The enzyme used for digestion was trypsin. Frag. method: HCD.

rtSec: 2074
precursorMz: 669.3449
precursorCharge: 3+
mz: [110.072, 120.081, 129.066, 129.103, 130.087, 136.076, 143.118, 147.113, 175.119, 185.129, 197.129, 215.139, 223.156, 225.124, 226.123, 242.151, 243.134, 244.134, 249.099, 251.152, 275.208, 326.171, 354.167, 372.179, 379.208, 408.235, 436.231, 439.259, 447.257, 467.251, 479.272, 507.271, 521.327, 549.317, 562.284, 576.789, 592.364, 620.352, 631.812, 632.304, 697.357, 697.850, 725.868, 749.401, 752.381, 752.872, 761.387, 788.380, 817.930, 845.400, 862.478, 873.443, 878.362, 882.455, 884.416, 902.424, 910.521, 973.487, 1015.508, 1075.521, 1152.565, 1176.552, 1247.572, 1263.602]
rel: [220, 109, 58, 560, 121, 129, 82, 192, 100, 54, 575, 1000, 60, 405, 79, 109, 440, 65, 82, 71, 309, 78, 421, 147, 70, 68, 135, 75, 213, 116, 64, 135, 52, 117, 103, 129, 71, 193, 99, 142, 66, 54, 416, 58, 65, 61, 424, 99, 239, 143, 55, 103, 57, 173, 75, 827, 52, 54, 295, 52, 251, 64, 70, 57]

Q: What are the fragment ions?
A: 215.139 = a2; 902.424 = y9; 129.103 = y1-H2O; 243.134 = b2; 761.387 = y15++; 354.167 = b3-H2O; 725.868 = y14++; 225.124 = b2-H2O; 275.208 = y2; 1015.508 = y10; 1152.565 = y11; 817.930 = y16++; 110.072 = Imm-H; 447.257 = y4; 147.113 = y1; 882.455 = y17++; 372.179 = b3; 845.400 = y8; 632.304 = y12-NH3++; 436.231 = internal GIQH; 576.789 = y11++; 130.087 = y1-NH3; 467.251 = b4-H2O; 242.151 = internal IQ; 873.443 = y17-H2O++; 562.284 = y5; 788.380 = y7; 631.812 = y12-H2O++; 884.416 = y9-H2O; 251.152 = internal HI; 379.208 = internal IQH; 697.357 = y13++; 752.381 = y15-H2O++; 752.872 = y15-NH3++; 223.156 = internal HI-CO; 129.066 = internal AG; 1263.602 = y12-NH3; 185.129 = internal LA

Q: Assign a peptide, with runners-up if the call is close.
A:
1. ELELAGIQHIGGPEDGDKK (0.99)

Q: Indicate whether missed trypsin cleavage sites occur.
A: Missed sites: 1, after K18.

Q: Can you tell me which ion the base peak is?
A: The ion a2 accounts for m/z 215.139: the first 2 residues (EL), charge 1+, minus CO.

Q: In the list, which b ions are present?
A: b2 and b3.